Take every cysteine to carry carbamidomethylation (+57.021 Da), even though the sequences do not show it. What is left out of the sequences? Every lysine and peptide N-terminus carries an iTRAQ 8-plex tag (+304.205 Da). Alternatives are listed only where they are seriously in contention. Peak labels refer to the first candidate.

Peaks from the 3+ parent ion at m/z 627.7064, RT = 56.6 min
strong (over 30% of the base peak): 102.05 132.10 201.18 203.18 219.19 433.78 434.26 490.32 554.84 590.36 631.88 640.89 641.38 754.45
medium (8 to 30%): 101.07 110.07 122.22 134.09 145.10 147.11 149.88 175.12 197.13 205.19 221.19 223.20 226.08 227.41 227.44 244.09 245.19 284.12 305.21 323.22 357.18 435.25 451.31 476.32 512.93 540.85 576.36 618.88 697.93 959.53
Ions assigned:
554.84	b4++
631.88	b6-H2O++
590.36	b5++
490.32	b3++
102.05	imm(E)
433.78	b2++
640.89	b6++
132.10	y1+
754.45	b8++
434.26	b1+
244.09	internal NE
226.08	internal NE-H2O
245.19	y2+
357.18	internal INE
Best hit: EKLEATINELI
Certainty: 99%
Modified residues: only the fixed ones
Calculated monoisotopic mass: 1880.1080 Da
Precursor mass error: -5.6 ppm
Share of listed intensity explained: 56%
Bond coverage: 9 of 10
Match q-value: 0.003
Precursor neutral mass: 1880.097 Da

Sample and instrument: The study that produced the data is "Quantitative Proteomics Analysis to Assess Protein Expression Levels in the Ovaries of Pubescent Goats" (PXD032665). The analysed material came from Capra hircus. Recorded for this sample: strain: Anhui white goat; material: ovary; itraq mix: prepubertal and pubertal ovaries. The protease here was trypsin. The spectra were recorded on Q Exactive HF.